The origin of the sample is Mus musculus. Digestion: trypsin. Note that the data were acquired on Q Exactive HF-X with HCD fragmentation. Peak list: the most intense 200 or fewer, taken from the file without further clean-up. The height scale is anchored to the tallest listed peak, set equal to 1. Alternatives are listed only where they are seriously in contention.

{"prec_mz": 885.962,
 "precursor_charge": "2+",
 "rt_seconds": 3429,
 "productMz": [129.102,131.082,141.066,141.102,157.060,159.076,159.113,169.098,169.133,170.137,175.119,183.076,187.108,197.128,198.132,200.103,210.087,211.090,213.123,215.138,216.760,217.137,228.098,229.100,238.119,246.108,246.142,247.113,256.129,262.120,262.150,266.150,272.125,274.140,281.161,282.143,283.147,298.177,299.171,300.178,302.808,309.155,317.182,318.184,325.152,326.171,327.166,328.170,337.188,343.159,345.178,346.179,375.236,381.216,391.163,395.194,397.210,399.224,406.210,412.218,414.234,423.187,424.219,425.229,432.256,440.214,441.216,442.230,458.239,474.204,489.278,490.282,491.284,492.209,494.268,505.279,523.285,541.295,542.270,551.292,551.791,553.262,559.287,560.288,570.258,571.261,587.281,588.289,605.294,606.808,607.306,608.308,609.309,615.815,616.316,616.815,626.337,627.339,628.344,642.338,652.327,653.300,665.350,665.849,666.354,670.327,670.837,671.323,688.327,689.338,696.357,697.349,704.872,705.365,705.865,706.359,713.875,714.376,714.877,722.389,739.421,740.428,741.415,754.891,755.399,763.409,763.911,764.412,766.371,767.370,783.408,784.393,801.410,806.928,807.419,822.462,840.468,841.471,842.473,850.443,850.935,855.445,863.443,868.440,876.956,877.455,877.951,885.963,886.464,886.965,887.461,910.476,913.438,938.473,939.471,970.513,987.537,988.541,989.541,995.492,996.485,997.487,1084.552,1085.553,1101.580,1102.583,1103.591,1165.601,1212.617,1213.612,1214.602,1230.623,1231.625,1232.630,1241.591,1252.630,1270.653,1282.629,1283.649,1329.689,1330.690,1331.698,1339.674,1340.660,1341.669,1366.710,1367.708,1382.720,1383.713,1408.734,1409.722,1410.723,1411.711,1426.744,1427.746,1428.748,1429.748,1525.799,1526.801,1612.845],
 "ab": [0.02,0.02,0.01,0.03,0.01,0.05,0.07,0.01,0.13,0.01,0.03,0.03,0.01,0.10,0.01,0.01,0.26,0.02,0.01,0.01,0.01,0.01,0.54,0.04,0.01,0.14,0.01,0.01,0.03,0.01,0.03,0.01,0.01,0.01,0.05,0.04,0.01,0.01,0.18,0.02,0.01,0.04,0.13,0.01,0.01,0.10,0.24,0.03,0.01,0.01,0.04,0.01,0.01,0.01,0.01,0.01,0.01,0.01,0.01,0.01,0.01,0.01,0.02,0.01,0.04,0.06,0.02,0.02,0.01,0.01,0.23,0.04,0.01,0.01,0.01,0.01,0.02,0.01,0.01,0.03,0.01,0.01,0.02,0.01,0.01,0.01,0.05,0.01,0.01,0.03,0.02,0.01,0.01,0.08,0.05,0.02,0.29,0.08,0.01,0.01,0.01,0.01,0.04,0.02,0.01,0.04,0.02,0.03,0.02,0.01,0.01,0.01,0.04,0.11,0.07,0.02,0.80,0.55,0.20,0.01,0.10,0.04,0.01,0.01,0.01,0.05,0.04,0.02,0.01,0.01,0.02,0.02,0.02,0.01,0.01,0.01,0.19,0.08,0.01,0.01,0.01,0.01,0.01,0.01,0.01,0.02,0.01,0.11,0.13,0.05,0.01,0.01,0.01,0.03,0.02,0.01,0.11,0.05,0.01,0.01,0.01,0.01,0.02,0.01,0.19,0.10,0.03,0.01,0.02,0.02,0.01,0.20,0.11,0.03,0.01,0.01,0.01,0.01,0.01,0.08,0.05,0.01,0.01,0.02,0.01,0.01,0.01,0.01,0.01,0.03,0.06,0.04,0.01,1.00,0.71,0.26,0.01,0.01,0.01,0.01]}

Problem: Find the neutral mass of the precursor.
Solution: Using (m/z − 1.00728) × 2, the mass is 1769.909 Da.

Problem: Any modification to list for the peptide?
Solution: Modifications to report: none.

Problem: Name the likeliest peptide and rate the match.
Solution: ASSVPVENFTIHGGLSR
Reliability: 99%
Not ruled out: -

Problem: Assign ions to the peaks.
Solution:
- 131.082: a2
- 141.066: b2-H2O
- 159.076: b2
- 159.113: internal-SV-CO
- 169.098: internal-SV-H2O
- 169.133: internal-VP-CO
- 170.137: internal-VP-CO isotope
- 175.119: y1
- 187.108: internal-SV
- 197.128: internal-VP
- 198.132: internal-VP isotope
- 215.138: internal-TI
- 228.098: b3-H2O
- 229.100: b3-H2O isotope
- 246.108: b3
- 247.113: b3 isotope
- 256.129: internal-SSV-H2O
- 262.120: internal-NF
- 262.150: y2
- 274.140: internal-SSV
- 317.182: a4
- 318.184: a4 isotope
- 325.152: internal-VEN-H2O
- 326.171: internal-PVE
- 327.166: b4-H2O
- 328.170: b4-H2O isotope
- 343.159: internal-VEN
- 345.178: b4
- 346.179: b4 isotope
- 375.236: y3
- 391.163: internal-ENF
- 414.234: a5
- 424.219: b5-H2O
- 432.256: y4
- 440.214: internal-PVEN
- 441.216: internal-PVEN isotope
- 442.230: b5
- 489.278: y5
- 490.282: y5 isotope
- 491.284: y5 2nd isotope
- 492.209: internal-ENFT
- 494.268: y9(2+)
- 523.285: b6-H2O
- 541.295: b6
- 551.292: y10(2+)
- 551.791: y10(2+) isotope
- 587.281: internal-PVENF
- 588.289: internal-PVENF isotope
- 606.808: y11-H2O(2+)
- 607.306: y11-H2O(2+) isotope
- 609.309: y6-NH3
- 615.815: y11(2+)
- 616.316: y11(2+) isotope
- 616.815: y11(2+) 2nd isotope
- 626.337: y6
- 627.339: y6 isotope
- 628.344: y6 2nd isotope
- 652.327: b7-H2O
- 665.350: y12(2+)
- 665.849: y12(2+) isotope
- 666.354: y12(2+) 2nd isotope
- 688.327: internal-PVENFT
- 704.872: y13-H2O(2+)
- 705.365: y13-NH3(2+)
- 705.865: y13-NH3(2+) isotope
- 713.875: y13(2+)
- 714.376: y13(2+) isotope
- 714.877: y13(2+) 2nd isotope
- 722.389: y7-NH3
- 739.421: y7
- 740.428: y7 isotope
- 754.891: y14-NH3(2+)
- 755.399: y14-NH3(2+) isotope
- 763.409: y14(2+)
- 763.911: y14(2+) isotope
- 764.412: y14(2+) 2nd isotope
- 766.371: b8-H2O
- 767.370: b8-H2O isotope
- 806.928: y15(2+)
- 822.462: y8-H2O
- 840.468: y8
- 841.471: y8 isotope
- 842.473: y8 2nd isotope
- 850.443: y16(2+)
- 876.956: precursor-H2O(2+)
- 877.455: precursor-H2O(2+) isotope
- 877.951: precursor-H2O(2+) 2nd isotope
- 885.963: precursor(2+)
- 886.464: precursor(2+) isotope
- 886.965: precursor(2+) 2nd isotope
- 887.461: precursor(2+) 3rd isotope
- 913.438: b9-H2O
- 970.513: y9-NH3
- 987.537: y9
- 988.541: y9 isotope
- 989.541: y9 2nd isotope
- 1084.552: y10-NH3
- 1085.553: y10-NH3 isotope
- 1101.580: y10
- 1102.583: y10 isotope
- 1103.591: y10 2nd isotope
- 1212.617: y11-H2O
- 1213.612: y11-H2O isotope
- 1230.623: y11
- 1231.625: y11 isotope
- 1232.630: y11 2nd isotope
- 1329.689: y12
- 1330.690: y12 isotope
- 1331.698: y12 2nd isotope
- 1339.674: b13
- 1408.734: y13-H2O
- 1409.722: y13-NH3
- 1410.723: y13-NH3 isotope
- 1426.744: y13
- 1427.746: y13 isotope
- 1428.748: y13 2nd isotope
- 1429.748: y13 3rd isotope
- 1525.799: y14
- 1526.801: y14 isotope
- 1612.845: y15

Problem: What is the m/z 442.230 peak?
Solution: It is b5 at m/z 442.230: the first 5 residues (ASSVP), charge 1+.